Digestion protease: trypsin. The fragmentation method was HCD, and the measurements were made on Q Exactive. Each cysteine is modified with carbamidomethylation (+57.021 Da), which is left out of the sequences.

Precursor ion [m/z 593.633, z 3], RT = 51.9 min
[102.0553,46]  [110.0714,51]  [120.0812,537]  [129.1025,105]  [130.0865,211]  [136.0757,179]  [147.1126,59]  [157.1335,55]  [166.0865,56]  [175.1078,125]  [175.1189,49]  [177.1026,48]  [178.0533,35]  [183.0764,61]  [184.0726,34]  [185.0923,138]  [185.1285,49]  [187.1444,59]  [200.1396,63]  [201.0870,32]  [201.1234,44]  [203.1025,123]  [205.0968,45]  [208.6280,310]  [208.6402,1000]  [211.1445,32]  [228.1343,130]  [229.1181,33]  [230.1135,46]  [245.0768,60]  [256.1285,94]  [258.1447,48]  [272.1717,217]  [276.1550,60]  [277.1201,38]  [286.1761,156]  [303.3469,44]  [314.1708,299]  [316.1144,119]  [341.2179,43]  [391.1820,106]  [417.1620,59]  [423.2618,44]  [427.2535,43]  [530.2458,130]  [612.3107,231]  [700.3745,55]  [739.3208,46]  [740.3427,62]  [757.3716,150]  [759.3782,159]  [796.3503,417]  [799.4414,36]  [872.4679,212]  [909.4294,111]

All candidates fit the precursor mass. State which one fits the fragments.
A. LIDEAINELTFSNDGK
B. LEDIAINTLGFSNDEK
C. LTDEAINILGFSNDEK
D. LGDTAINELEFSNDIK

Which one? C, LTDEAINILGFSNDEK.

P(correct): 0.99
Marked peaks:
| m/z | ion |
|---|---|
| 102.0553 | imm. E |
| 120.0812 | imm. F |
| 129.1025 | y1-H2O |
| 130.0865 | y1-NH3 |
| 147.1126 | y1 |
| 187.1444 | a2 |
| 258.1447 | y2-H2O |
| 276.1550 | y2 |
| 314.1708 | int EAI |
| 316.1144 | int DEA |
| 341.2179 | int INI |
| 391.1820 | y3 |
| 417.1620 | int TDEA |
| 530.2458 | b5 |
| 739.3208 | y6 |
| 740.3427 | b7-NH3 |
| 757.3716 | b7 |
| 796.3503 | y7 |
| 909.4294 | y8 |